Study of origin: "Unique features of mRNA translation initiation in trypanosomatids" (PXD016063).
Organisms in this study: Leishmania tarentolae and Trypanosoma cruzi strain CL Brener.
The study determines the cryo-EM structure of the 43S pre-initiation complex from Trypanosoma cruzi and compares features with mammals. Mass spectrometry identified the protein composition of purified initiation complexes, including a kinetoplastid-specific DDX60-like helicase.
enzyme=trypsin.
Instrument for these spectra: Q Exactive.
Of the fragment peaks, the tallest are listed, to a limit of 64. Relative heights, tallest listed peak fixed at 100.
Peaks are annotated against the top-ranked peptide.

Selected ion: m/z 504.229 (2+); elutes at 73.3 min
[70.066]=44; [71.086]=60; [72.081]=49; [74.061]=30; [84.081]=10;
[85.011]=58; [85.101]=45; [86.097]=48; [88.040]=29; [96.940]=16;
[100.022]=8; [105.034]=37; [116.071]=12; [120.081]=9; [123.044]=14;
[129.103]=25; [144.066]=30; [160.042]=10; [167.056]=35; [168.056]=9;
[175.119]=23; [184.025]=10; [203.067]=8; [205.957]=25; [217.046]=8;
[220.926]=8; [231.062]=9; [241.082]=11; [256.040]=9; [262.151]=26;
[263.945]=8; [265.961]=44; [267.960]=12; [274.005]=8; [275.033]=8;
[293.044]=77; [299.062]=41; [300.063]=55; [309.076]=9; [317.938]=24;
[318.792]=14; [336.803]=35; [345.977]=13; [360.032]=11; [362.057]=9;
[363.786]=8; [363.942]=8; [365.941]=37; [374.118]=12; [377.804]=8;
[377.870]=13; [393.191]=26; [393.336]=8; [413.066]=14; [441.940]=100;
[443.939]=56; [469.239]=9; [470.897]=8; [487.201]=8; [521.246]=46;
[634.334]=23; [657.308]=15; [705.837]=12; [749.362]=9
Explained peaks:
175.12 → y1
262.15 → y2
393.19 → y3
521.25 → y4
634.33 → y5
749.36 → y6
144.07 → b1
374.12 → b3
487.20 → b4
241.08 → b2-H2O
116.07 → a1
74.06 → T immonium
86.10 → L/I immonium
88.04 → D immonium
Rank 1: [Acetyl]-TDDLQMSR [very high, 99%]
Modified residues: acetylation on the N-terminus | Calculated mass: 1006.4390 Da | Intensity explained: 22% | Bonds covered: 7 of 7 | Neutral mass: 1006.443 Da